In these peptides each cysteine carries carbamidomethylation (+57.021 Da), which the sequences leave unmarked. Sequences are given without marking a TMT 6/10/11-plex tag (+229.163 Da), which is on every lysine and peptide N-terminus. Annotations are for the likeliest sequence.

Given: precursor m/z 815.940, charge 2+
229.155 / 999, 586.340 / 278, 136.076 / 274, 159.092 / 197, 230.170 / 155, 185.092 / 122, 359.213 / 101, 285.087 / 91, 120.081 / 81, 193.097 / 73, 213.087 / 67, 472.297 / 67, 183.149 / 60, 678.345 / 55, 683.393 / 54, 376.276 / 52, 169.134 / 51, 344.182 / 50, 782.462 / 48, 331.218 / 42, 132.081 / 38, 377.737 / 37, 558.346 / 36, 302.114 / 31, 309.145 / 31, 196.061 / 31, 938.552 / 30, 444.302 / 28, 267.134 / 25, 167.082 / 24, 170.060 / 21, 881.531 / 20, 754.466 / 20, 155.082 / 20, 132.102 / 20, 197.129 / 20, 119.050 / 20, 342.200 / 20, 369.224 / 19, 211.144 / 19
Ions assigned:
m/z 132.10: y1 +L
m/z 229.16: y2 +P
m/z 344.18: y3 +D
m/z 359.21: b1 +E
m/z 472.30: b2 +L
m/z 586.34: b3 +N
m/z 683.39: b4 +P
m/z 782.46: b5 +V
m/z 881.53: b6 +V
m/z 938.55: b7 +G
m/z 211.14: y2-H2O
m/z 331.22: a1
m/z 444.30: a2
m/z 558.35: a3
m/z 754.47: a5
m/z 169.13: internal PV-CO
m/z 185.09: internal DP-CO
m/z 197.13: internal PV
m/z 213.09: internal DP
m/z 302.11: internal WD
m/z 136.08: Imm-Y
m/z 159.09: Imm-W
m/z 230.17: cleaved tag
Potential peptides:
* ELNPVVGYWDPL, secure
Molecular formula: C75[13C]4H116N15[15N]O21 | Calculated monoisotopic mass: 1629.8605 Da | Matched intensity: 80% | Cleavages seen: 10 of 11 | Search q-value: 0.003

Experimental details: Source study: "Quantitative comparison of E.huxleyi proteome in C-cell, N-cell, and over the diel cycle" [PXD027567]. The sample under study is from Emiliania huxleyi. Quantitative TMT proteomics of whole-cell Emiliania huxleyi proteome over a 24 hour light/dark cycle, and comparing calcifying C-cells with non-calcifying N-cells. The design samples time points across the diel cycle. Peptides were produced with trypsin as the protease. Measured on Q Exactive HF (HCD).